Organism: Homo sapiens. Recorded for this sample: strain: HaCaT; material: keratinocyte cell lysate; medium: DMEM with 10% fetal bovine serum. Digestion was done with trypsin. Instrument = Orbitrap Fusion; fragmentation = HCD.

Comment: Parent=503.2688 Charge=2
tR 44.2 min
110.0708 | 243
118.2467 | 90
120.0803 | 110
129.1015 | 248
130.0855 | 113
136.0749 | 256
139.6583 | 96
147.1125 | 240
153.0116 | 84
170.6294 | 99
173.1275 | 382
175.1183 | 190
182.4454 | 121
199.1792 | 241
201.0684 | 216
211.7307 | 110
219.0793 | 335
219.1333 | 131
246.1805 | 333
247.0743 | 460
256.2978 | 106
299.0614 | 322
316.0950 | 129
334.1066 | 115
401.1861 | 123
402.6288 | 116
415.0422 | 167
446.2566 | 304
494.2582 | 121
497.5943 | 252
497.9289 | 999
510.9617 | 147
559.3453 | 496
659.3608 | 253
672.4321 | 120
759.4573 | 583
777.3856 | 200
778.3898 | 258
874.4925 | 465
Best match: MDSIIAEVK
ID confidence: 99%
Also possible: none found
Error: +1.8 ppm
Intensity explained: 43%
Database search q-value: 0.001
Peptide ends: one end was not made by the enzyme
Assigned peaks: 759.4573 [y7] | 559.3453 [y5] | 874.4925 [y8] | 247.0743 [b2] | 219.0793 [a2] | 246.1805 [y2] | 446.2566 [y4] | 129.1015 [y1-H2O] | 147.1125 [y1] | 316.0950 [b3-H2O] | 494.2582 [p-H2O++] | 672.4321 [y6] | 334.1066 [b3] | 130.0855 [y1-NH3]